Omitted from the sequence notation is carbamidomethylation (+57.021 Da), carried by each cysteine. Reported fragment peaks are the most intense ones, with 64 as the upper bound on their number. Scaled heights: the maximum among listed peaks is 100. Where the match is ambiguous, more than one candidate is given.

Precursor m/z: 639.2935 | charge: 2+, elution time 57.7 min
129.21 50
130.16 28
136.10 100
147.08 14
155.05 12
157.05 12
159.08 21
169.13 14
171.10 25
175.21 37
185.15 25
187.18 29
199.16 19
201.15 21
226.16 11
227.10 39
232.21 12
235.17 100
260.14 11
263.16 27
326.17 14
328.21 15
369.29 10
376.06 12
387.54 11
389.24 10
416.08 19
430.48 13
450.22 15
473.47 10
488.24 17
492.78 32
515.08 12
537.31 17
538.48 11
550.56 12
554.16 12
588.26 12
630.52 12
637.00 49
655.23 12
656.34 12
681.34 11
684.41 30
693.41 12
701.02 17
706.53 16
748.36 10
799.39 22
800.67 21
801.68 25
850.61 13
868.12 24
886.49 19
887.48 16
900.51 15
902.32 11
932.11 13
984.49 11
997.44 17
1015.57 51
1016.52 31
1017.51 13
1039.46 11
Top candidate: YVESDFSGAFR
How sure: 0.99
PTMs: none | Backbone bonds with an ion: 7 of 10 | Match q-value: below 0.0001 | Protein's organism: Mycolicibacterium smegmatis | Order not shown by the fragments: Y1-V2, G8-F10
Explained peaks:
- y1, 175.21
- y4, 450.22
- y5, 537.31
- y6, 684.41
- y7, 799.39
- y8, 886.49
- y9, 1015.57
- b2, 263.16
- y9-H2O, 997.44
- a2, 235.17
- precursor-H2O++, 630.52
- y9 13C, 1016.52

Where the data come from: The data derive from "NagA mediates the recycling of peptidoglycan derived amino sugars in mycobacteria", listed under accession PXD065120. Species: Mycolicibacterium smegmatis. Sample conditions: material: whole cells; medium: Middlebrook 7H9; time: mid-exponential phase (OD600 0.8); genotype: wild type. Digested with trypsin. The instrument in this experiment was Orbitrap Fusion. Fragments were measured at unit resolution, so match them within 0.5 m/z.